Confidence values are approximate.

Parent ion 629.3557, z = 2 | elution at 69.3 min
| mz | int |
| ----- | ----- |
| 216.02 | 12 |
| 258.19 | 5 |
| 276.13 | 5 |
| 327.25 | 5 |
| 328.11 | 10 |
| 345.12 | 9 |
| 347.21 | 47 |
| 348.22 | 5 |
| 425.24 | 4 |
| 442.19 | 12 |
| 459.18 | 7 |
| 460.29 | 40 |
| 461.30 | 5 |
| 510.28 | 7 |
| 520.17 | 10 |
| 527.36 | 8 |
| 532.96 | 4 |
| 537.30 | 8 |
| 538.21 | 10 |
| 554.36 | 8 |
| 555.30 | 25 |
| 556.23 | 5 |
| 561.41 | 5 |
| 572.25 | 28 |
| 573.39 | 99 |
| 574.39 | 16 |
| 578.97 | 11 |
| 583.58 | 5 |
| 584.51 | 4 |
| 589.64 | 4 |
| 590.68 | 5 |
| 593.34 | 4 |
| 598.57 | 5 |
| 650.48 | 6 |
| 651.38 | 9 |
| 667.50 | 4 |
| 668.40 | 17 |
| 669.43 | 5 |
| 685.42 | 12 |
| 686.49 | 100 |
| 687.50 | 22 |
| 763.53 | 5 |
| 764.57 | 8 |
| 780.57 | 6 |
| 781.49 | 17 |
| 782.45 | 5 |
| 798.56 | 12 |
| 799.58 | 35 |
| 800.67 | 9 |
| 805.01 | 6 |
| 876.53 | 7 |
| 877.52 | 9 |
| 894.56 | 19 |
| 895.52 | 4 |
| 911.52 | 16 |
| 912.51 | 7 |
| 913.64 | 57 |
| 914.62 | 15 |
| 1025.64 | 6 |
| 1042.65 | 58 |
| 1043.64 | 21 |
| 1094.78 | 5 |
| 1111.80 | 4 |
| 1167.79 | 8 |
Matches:
1) TNENLILIAEK 0.99
PTMs: none | Elemental formula: C55H96N14O19 | Theoretical neutral mass: 1256.6976 Da | Mass error: -0.6 ppm | Matched intensity: 82% | From protein: RAP domain-containing protein (mhp067, Q601Y4) | Protein positions: 1377-1387 | Taxon: Mesomycoplasma hyopneumoniae | Observed mass: 1256.697 Da | Stretches of unproven order: E10-K11
Peak annotations:
| m/z | ion |
|---|---|
| 216.02 | b_2 |
| 258.19 | y_2-H2O |
| 276.13 | y_2 |
| 327.25 | b_3-H2O |
| 328.11 | b_3-NH3 |
| 345.12 | b_3 |
| 347.21 | y_3 |
| 442.19 | b_4-NH3 |
| 459.18 | b_4 |
| 460.29 | y_4 |
| 461.30 | y_4 isotope |
| 554.36 | b_5-H2O |
| 555.30 | b_5-NH3 |
| 556.23 | b_5-NH3 isotope |
| 572.25 | b_5 |
| 573.39 | y_5 |
| 574.39 | y_5 isotope |
| 578.97 | y_10++ |
| 667.50 | b_6-H2O |
| 668.40 | b_6-NH3 |
| 685.42 | b_6 |
| 686.49 | y_6 |
| 687.50 | y_6 isotope |
| 780.57 | b_7-H2O |
| 781.49 | b_7-NH3 or y_7-H2O |
| 798.56 | b_7 |
| 799.58 | y_7 |
| 800.67 | y_7 isotope |
| 894.56 | b_8-NH3 |
| 911.52 | b_8 |
| 912.51 | b_8 isotope |
| 913.64 | y_8 |
| 914.62 | y_8 isotope |
| 1025.64 | y_9-NH3 |
| 1042.65 | y_9 |
| 1043.64 | y_9 isotope |

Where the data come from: The study's record names Mesomycoplasma hyopneumoniae 232 and Mycoplasma feriruminatoris. The sample: strain: 232; material: cells; medium: Hayflick medium without glucose with 0.5% sodium pyruvate; time: 48 h growth. Digestion was done with trypsin. How were the spectra acquired? On LTQ Orbitrap Velos, using CID. The fragment scans are low resolution (about ±0.5 m/z).